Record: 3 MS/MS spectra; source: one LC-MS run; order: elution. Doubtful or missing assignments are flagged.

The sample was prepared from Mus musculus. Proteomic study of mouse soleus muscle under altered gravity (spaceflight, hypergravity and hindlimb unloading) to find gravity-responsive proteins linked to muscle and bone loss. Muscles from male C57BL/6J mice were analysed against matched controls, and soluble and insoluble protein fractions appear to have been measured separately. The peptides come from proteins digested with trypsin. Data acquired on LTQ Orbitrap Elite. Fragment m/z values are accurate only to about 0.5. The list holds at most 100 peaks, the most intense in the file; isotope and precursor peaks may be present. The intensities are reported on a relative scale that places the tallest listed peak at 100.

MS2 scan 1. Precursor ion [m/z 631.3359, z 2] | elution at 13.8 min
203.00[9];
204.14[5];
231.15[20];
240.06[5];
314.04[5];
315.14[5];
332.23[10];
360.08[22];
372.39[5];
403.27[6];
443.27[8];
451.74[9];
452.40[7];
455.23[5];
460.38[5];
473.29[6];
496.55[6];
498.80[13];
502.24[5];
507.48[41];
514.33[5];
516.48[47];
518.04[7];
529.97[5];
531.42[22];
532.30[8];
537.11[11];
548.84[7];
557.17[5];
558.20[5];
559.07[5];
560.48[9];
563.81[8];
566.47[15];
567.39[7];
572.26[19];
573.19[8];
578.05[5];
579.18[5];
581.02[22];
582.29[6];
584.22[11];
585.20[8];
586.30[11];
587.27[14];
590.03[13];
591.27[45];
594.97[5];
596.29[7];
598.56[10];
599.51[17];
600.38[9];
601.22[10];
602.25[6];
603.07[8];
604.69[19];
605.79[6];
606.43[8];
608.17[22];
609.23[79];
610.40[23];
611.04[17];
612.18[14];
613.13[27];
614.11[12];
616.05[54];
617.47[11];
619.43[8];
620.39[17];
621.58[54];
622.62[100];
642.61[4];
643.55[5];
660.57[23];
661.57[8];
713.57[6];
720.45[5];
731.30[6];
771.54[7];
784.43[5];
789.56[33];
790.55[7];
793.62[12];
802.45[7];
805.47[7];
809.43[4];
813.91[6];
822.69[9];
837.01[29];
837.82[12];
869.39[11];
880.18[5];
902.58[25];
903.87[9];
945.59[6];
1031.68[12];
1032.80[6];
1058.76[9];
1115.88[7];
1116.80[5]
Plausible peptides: {"TEELEEAKK(cam)K": 0.55, "TEELEEAKKK(cam)": 0.15}
Measured neutral mass: 1260.657 Da
Peaks accounted for, taking the likeliest candidate: 622.62 parent-H2O^2, 516.48 y8^2, 507.48 y8-H2O^2, 789.56 y6, 902.58 y7, 660.57 y5, 360.08 b3, 581.02 y9^2, 531.42 y4, 231.15 b2, 1031.68 y8, 584.22 b5-H2O, 332.23 y2 or a3, 661.57 y5+i, 532.30 y4+i, 790.55 y6+i, 771.54 y6-H2O, 802.45 b7, 1032.80 y8+i, 473.29 b4, 731.30 b6, 784.43 b7-H2O, 514.33 y4-NH3, 455.23 b4-H2O, 460.38 y3

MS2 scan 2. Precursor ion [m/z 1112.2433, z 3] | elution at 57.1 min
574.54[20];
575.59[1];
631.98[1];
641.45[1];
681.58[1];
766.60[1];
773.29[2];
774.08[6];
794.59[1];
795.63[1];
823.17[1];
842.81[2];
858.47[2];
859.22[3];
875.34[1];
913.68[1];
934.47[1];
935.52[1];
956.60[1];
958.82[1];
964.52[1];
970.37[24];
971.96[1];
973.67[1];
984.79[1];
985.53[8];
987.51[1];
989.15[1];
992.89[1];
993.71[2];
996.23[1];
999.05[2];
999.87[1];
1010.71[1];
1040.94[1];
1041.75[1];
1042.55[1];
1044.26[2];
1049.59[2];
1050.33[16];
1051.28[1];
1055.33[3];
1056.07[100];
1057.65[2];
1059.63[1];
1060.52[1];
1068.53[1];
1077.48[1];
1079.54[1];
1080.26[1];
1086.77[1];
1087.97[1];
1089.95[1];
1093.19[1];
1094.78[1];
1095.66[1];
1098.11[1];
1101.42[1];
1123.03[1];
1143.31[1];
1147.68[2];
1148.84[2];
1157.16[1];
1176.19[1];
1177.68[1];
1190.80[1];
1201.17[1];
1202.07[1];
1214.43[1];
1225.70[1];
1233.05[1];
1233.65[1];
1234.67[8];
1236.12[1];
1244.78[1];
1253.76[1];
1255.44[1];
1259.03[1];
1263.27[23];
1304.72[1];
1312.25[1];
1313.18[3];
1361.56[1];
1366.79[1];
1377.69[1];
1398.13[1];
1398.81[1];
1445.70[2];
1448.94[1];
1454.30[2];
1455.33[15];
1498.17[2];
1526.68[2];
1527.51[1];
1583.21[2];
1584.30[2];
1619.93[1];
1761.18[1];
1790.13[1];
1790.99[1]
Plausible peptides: {"GLP(ox)GSP(ox)GNVGPSGKEGPVGLP(ox)GIDGRP(ox)GPIGPAGPR": 0.30}
Measured neutral mass: 3333.708 Da
Peaks accounted for: 574.54 y12^2, 985.53 y21^2, 1454.30 y31^2, 1583.21 y34^2, 1147.68 y12, 1049.59 y22^2

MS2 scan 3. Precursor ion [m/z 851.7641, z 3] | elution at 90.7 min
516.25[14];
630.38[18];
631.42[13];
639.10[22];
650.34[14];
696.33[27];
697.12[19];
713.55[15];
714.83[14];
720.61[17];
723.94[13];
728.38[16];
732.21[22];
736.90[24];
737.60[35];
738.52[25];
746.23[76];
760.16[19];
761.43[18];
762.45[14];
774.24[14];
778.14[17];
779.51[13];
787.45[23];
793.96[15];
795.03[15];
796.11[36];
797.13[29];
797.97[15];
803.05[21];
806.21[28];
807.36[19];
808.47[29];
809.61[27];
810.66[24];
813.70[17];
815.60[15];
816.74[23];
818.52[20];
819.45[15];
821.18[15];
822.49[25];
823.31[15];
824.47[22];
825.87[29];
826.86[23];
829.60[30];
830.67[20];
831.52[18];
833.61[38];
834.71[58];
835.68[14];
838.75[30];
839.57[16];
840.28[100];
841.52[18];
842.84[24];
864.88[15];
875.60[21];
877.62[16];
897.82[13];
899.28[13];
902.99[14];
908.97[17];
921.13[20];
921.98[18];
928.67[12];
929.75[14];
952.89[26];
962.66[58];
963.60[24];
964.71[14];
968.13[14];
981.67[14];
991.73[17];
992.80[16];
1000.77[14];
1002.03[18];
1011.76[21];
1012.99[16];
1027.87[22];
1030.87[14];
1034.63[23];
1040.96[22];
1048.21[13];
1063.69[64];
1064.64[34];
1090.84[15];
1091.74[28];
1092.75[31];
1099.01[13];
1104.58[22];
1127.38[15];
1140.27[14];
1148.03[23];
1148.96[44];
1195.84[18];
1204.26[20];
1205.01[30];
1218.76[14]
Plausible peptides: {"EKSEFKLELD(cam)DVTSNMEQIIK": 0.15, "EKSEFKLELDD(cam)VTSNMEQIIK": 0.15, "EKSEFKLE(cam)LDDVTSNMEQIIK": 0.10, "EKSEFK(cam)LELDDVTSNMEQIIK": 0.10}
Measured neutral mass: 2552.270 Da
Peaks accounted for, taking the likeliest candidate: 840.28 b14^2, 746.23 b12^2, 1063.69 y9, 962.66 b16^2 or y8, 1148.96 y19^2, 1064.64 y9+i, 696.33 b11^2, 1104.58 b9, 875.60 y7, 761.43 y6, 630.38 y5, 902.99 y15^2